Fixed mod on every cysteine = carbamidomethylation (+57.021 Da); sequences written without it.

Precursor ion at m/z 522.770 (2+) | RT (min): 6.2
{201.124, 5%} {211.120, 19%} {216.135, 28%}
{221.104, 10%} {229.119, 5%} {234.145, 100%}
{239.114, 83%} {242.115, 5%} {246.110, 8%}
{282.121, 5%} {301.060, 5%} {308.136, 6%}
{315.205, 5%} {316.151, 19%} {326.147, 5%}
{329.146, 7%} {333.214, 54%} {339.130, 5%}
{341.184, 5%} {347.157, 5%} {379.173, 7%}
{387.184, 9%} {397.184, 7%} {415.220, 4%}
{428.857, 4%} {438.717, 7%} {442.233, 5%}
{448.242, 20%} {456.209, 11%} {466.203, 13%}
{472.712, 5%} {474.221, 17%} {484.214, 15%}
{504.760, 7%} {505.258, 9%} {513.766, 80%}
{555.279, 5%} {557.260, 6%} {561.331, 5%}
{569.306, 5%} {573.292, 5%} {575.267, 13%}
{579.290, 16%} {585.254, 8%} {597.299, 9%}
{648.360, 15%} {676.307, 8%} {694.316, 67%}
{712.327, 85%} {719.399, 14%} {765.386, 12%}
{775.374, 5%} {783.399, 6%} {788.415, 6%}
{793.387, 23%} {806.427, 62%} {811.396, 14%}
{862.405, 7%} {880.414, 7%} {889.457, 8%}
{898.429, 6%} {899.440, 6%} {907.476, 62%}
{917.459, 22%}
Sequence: HTSASLDVSK (0.99)
Modifications: none; Matched intensity: 83%; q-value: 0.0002; Observed mass: 1043.525 Da; Residues the ladder does not order: none
Fragment matches:
mz,ion
234.15,y2 +SK
333.21,y3 +V
448.24,y4 +D
561.33,y5 +L
648.36,y6 +S
719.40,y7 +A
806.43,y8 +S
907.48,y9 +T
239.11,b2 +HT
326.15,b3 +S
397.18,b4 +A
484.21,b5 +S
597.30,b6 +L
712.33,b7 +D
811.40,b8 +V
898.43,b9 +S
216.14,y2-18
315.21,y3-18
788.42,y8-18
889.46,y9-18
221.10,b2-18
308.14,b3-18
379.17,b4-18
466.20,b5-18
579.29,b6-18
694.32,b7-18
793.39,b8-18
880.41,b9-18
211.12,a2
569.31,a6
783.40,a8
513.77,precursor-18(2+)
201.12,int SL
229.12,int LD
246.11,int SAS
316.15,int SLD
347.16,int TSAS
415.22,int SLDV
899.44,b9 isotope

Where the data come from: Sampled organism(s): Galleria mellonella. Protease used: trypsin. Measured on Q Exactive HF.